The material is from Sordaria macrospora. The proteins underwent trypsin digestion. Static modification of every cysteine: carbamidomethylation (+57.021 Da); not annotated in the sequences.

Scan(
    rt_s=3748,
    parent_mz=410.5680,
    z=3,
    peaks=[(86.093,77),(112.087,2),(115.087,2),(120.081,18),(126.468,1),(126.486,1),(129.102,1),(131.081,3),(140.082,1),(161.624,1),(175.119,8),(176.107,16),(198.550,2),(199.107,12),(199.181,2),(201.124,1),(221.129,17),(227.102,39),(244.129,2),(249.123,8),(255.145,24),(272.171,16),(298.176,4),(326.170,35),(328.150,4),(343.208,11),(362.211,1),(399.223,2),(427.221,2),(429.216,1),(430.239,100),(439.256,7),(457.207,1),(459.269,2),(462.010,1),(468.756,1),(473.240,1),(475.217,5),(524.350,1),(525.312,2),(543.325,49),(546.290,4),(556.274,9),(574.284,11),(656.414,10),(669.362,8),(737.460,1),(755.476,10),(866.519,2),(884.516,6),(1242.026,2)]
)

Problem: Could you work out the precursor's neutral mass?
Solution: Neutral mass = 3 × (m/z − 1.00728) = 1228.682 Da.

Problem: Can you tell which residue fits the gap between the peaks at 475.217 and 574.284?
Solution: Measured gap 99.067 versus residue mass 99.068: a match to valine (V).

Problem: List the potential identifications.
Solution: FTPEVLLSAPR (confident)

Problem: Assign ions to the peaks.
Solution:
m/z 175.119: y1
m/z 272.171: y2
m/z 343.208: y3
m/z 430.239: y4
m/z 543.325: y5
m/z 656.414: y6
m/z 755.476: y7
m/z 884.516: y8
m/z 249.123: b2
m/z 475.217: b4
m/z 574.284: b5
m/z 255.145: y2-NH3
m/z 525.312: y5-H2O
m/z 737.460: y7-H2O
m/z 457.207: b4-H2O
m/z 556.274: b5-H2O
m/z 669.362: b6-H2O
m/z 221.129: a2
m/z 546.290: a5
m/z 199.107: internal TP
m/z 201.124: internal LS
m/z 227.102: internal PE
m/z 326.170: internal PEV
m/z 328.150: internal TPE
m/z 439.256: internal PEVL
m/z 112.087: immonium R-NH3
m/z 120.081: immonium F

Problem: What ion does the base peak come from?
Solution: m/z 430.239 corresponds to y4, i.e. the last 4 residues (SAPR), charge 1+.